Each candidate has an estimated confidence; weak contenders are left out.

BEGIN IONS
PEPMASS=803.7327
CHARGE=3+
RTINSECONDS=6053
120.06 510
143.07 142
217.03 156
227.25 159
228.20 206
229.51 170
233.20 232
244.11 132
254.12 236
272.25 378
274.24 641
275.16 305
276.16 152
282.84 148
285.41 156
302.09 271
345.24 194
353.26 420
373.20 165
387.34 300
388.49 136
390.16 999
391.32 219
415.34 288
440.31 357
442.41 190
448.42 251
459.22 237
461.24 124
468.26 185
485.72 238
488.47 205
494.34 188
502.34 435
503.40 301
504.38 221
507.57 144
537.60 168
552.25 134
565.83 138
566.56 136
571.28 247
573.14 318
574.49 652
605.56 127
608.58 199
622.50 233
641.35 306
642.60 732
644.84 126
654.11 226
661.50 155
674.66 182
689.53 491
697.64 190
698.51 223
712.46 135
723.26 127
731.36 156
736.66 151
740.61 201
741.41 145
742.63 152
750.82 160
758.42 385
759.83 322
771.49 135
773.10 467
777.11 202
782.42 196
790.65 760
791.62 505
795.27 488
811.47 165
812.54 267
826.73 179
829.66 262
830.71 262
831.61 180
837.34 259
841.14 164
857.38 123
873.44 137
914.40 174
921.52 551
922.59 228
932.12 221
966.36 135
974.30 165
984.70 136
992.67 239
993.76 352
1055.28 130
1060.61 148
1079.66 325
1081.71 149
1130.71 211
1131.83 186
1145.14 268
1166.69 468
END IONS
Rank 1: GITVNC[+57.0215]IAPGFISSAMTDALNEK (near certain)
Bond coverage: 13 of 22
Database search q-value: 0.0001
Species: Methylorubrum extorquens
Neutral mass: 2408.176 Da
Order taken from the database: G1-T3, V4-I7, A8-P9, G10-F11, N21-K23
Assignments:
mz,ion
120.06,F immonium
272.25,b3+
390.16,y3+
391.32,y3+ isotope
503.40,y4+
565.83,b11++
574.49,y5+
622.50,b12++
689.53,y6+
742.63,y14++
758.42,b7+
790.65,y7+
791.62,y7+ isotope
812.54,b8-NH3+
826.73,y16++
921.52,y8+
922.59,y8+ isotope
992.67,y9+
1079.66,y10+
1130.71,b11+
1131.83,b11+ isotope
1166.69,y11+

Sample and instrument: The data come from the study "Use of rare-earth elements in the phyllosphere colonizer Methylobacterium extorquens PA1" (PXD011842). Origin (species): Methylorubrum extorquens PA1. Sample details: strain: PA1; material: bacterial cells. Enzyme: trypsin. Fragmentation was carried out by HCD, with Orbitrap Fusion as the instrument. The fragment scans are low resolution (about ±0.5 m/z).